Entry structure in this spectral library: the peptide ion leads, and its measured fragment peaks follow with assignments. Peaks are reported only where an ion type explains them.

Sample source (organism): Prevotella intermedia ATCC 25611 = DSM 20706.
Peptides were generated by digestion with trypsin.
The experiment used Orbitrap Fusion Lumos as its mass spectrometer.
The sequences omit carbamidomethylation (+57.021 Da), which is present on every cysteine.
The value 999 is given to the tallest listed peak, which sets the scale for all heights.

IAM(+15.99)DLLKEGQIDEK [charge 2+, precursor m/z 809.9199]
<pre>
peak 129.102 I=538 (y1-H2O)
peak 130.086 I=286 (y1-NH3)
peak 147.112 I=671 (y1)
peak 157.133 I=271 (a2)
peak 185.128 I=264 (b2)
peak 258.145 I=674 (y2-H2O)
peak 263.069 I=305 (internal M(+15.99)D)
peak 268.166 I=236 (b3-CH4SO)
peak 276.155 I=795 (y2)
peak 334.107 I=265 (internal AM(+15.99)D)
peak 376.153 I=278 (internal M(+15.99)DL)
peak 391.182 I=542 (y3)
peak 447.190 I=831 (b4)
peak 496.277 I=250 (b5-CH4SO)
peak 504.267 I=225 (y4)
peak 560.274 I=269 (b5)
peak 671.334 I=220 (y6-H2O)
peak 685.865 I=272 (y12-CH4SO++)
peak 689.346 I=535 (y6)
peak 717.859 I=280 (y12++)
peak 753.379 I=268 (y13++)
peak 753.882 I=413 (y13++ isotope)
peak 777.922 I=999 (parent-CH4SO++)
peak 800.380 I=248 (y7-H2O)
peak 818.390 I=680 (y7)
peak 946.483 I=937 (y8)
peak 1059.565 I=755 (y9)
peak 1172.656 I=247 (y10)
peak 1287.678 I=256 (y11)
</pre>
Posterior probability: 99%

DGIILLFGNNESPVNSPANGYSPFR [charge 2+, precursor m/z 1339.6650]
<pre>
peak 175.119 I=120 (y1)
peak 199.180 I=70 (internal II-CO)
peak 227.175 I=158 (internal II)
peak 258.145 I=128 (a3)
peak 284.197 I=141 (internal GII)
peak 286.140 I=836 (b3)
peak 371.229 I=107 (a4)
peak 381.213 I=70 (b4-H2O)
peak 397.281 I=93 (internal GIIL)
peak 399.224 I=777 (b4)
peak 402.213 I=70 (y3-NH3)
peak 419.240 I=309 (y3)
peak 484.313 I=234 (a5)
peak 506.272 I=305 (y4)
peak 512.308 I=579 (b5)
peak 597.397 I=120 (a6)
peak 625.392 I=175 (b6)
peak 669.337 I=70 (y5)
peak 726.357 I=269 (y6)
peak 840.399 I=161 (y7)
peak 991.463 I=85 (y9-NH3)
peak 1008.489 I=760 (y9)
peak 1095.521 I=448 (y10)
peak 1192.540 I=80 (y11-NH3)
peak 1209.564 I=435 (y11)
peak 1388.660 I=140 (y13-NH3)
peak 1405.685 I=999 (y13)
peak 1475.695 I=83 (y14-NH3)
peak 1492.717 I=565 (y14)
peak 1621.757 I=174 (y15)
peak 1735.801 I=143 (y16)
peak 1849.844 I=121 (y17)
peak 1889.841 I=107 (y18-NH3)
peak 1906.865 I=464 (y18)
</pre>
Posterior probability: 99%